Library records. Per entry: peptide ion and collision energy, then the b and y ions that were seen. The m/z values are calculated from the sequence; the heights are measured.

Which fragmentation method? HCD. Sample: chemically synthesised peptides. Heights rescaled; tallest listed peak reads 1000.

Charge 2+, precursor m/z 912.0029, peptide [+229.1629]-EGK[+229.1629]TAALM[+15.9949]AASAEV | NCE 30
BEGIN PEAKS
	247.129 40 "y2"
	318.166 20 "y3"
	359.213 100 "b1"
	405.198 30 "y4"
	416.234 10 "b2"
	476.235 10 "y5"
	547.272 20 "y6"
	565.353 300 "b7++"
	638.870 480 "b8++"
	674.389 690 "b9++"
	694.308 20 "y7"
	709.908 1000 "b10++"
	753.424 900 "b11++"
	773.492 40 "b3"
	788.942 450 "b12++"
	853.463 900 "b13++"
	874.540 30 "b4"
	945.577 70 "b5"
	1016.614 100 "b6"
	1129.698 110 "b7"
	1276.734 40 "b8"
	1347.771 30 "b9"
	1418.808 40 "b10"
	1464.793 20 "y13"
	1505.840 10 "b11"
END PEAKS

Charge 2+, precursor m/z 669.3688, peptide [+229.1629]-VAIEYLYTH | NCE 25
BEGIN PEAKS
	156.077 1000 "y1"
	257.124 670 "y2"
	329.239 80 "b1"
	400.276 40 "b2"
	420.188 200 "y3"
	513.360 50 "b3"
	533.272 30 "y4"
	642.402 170 "b4"
	696.335 40 "y5"
	805.466 270 "b5"
	918.550 450 "b6"
	1009.499 30 "y8"
	1081.613 380 "b7"
	1182.661 420 "b8"
END PEAKS

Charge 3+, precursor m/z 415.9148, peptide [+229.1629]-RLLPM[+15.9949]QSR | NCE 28
BEGIN PEAKS
	175.119 1000 "y1"
	193.639 427 "b1++"
	250.181 227 "b2++"
	262.151 173 "y2"
	269.126 13 "y4++"
	306.723 360 "b3++"
	317.652 280 "y5++"
	355.250 133 "b4++"
	374.195 53 "y6++"
	386.271 93 "b1"
	390.210 413 "y3"
	428.767 120 "b5++"
	492.797 93 "b6++"
	536.313 133 "b7++"
	537.245 93 "y4"
	612.439 120 "b3"
	634.298 280 "y5"
	860.466 13 "y7"
END PEAKS

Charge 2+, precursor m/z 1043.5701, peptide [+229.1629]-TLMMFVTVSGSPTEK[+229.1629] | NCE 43
BEGIN PEAKS
	331.218 1000 "b1"
	376.276 520 "y1"
	444.302 980 "b2"
	505.318 160 "y2"
	575.342 810 "b3"
	606.366 40 "y3"
	703.419 300 "y4"
	706.383 410 "b4"
	790.451 50 "y5"
	847.472 50 "y6"
	853.451 210 "b5"
	934.504 70 "y7"
	952.520 60 "b6"
	1033.573 20 "y8"
	1053.567 20 "b7"
	1134.620 30 "y9"
END PEAKS

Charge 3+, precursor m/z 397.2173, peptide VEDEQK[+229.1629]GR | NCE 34
BEGIN PEAKS
	175.119 30 "y1"
	229.118 60 "b2"
	232.140 20 "y2"
	295.203 30 "y3++"
	359.232 100 "y4++"
	423.753 340 "y5++"
	481.267 910 "y6++"
	545.788 1000 "y7++"
END PEAKS

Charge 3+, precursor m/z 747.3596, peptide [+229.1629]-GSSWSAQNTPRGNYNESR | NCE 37
BEGIN PEAKS
	175.119 430 "y1"
	262.151 1000 "y2"
	287.192 80 "b1"
	374.224 100 "b2"
	391.194 50 "y3"
	461.256 190 "b3"
	505.237 30 "y4"
	546.763 200 "y9++"
	597.286 40 "y10++"
	647.335 180 "b4"
	668.300 60 "y5"
	718.337 50 "y12++"
	734.367 320 "b5"
	782.343 80 "y6"
	786.889 90 "b13++"
	797.372 80 "y14++"
	805.404 280 "b6"
	839.364 190 "y7"
	868.421 80 "b14++"
	890.411 70 "y15++"
	925.443 230 "b15++"
	933.463 130 "b7"
	933.927 80 "y16++"
	977.444 40 "y17++"
	989.964 440 "b16++"
	1033.480 220 "b17++"
	1047.506 80 "b8"
	1148.553 60 "b9"
END PEAKS

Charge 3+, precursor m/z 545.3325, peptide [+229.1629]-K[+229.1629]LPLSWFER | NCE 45
BEGIN PEAKS
	175.119 1000 "y1"
	226.119 50 "y3++"
	294.218 760 "b1++"
	304.162 70 "y2"
	350.760 550 "b2++"
	399.286 110 "b3++"
	451.230 110 "y3"
	455.828 390 "b4++"
	499.344 590 "b5++"
	587.428 300 "b1"
	592.384 70 "b6++"
	637.309 120 "y4"
	665.918 10 "b7++"
	700.512 130 "b2"
	724.341 320 "y5"
	730.439 30 "b8++"
	797.565 20 "b3"
	837.425 130 "y6"
	910.649 50 "b4"
	934.478 570 "y7"
	997.681 80 "b5"
	1047.562 180 "y8"
END PEAKS

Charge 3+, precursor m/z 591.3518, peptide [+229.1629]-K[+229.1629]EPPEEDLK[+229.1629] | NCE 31
BEGIN PEAKS
	294.218 50 "b1++"
	358.739 1000 "b2++"
	376.276 160 "y1"
	407.265 190 "b3++"
	455.792 20 "b4++"
	480.266 50 "y6++"
	489.360 270 "y2"
	520.313 200 "b5++"
	528.792 350 "y7++"
	584.834 120 "b6++"
	587.428 50 "b1"
	604.387 110 "y3"
	642.348 430 "b7++"
	698.890 60 "b8++"
	716.471 200 "b2"
	733.429 140 "y4"
	862.472 50 "y5"
	959.525 120 "y6"
	1056.578 480 "y7"
	1185.620 20 "y8"
	1283.688 20 "b7"
END PEAKS

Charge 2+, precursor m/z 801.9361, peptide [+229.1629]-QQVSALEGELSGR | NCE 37
BEGIN PEAKS
	175.119 420 "y1"
	232.140 130 "y2"
	319.172 160 "y3"
	358.229 1000 "b1"
	432.257 560 "y4"
	486.287 970 "b2"
	561.299 40 "y5"
	585.356 460 "b3"
	618.321 840 "y6"
	672.388 400 "b4"
	743.425 670 "b5"
	747.363 160 "y7"
	856.509 380 "b6"
	860.447 160 "y8"
	931.484 190 "y9"
	985.552 290 "b7"
	1018.516 550 "y10"
	1042.573 160 "b8"
	1117.585 320 "y11"
	1171.616 330 "b9"
	1245.643 350 "y12"
	1284.700 50 "b10"
	1371.732 30 "b11"
END PEAKS

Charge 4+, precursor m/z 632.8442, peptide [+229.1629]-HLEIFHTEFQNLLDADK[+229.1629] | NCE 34
BEGIN PEAKS
	281.674 20 "y3++"
	305.182 50 "b3++"
	361.724 30 "b4++"
	367.229 70 "b1"
	376.276 650 "y1"
	395.729 20 "y5++"
	412.891 50 "b8+++"
	461.913 50 "b9+++"
	480.313 30 "b2"
	491.303 580 "y2"
	503.787 100 "b6++"
	504.600 140 "b10+++"
	542.614 110 "b11+++"
	554.311 110 "b7++"
	562.340 530 "y3"
	580.309 60 "b12+++"
	609.356 70 "b3"
	618.832 300 "b8++"
	677.367 1000 "y4"
	692.367 280 "b9++"
	722.440 60 "b4"
	756.396 460 "b10++"
	790.451 240 "y5"
	813.417 840 "b11++"
	869.508 70 "b5"
	869.959 190 "b12++"
	984.015 10 "b14++"
	1006.567 30 "b6"
	1107.615 10 "b7"
	1236.657 10 "b8"
END PEAKS

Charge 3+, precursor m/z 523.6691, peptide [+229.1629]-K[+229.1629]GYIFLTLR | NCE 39
BEGIN PEAKS
	175.119 780 "y1"
	288.203 50 "y2"
	294.218 90 "b1++"
	322.728 110 "b2++"
	389.251 80 "y3"
	404.260 460 "b3++"
	460.802 540 "b4++"
	502.335 130 "y4"
	534.336 1000 "b5++"
	590.878 580 "b6++"
	641.402 440 "b7++"
	649.403 210 "y5"
	697.944 100 "b8++"
	762.487 100 "y6"
	807.513 40 "b3"
	920.597 30 "b4"
	925.551 20 "y7"
	982.572 100 "y8"
	1067.665 20 "b5"
END PEAKS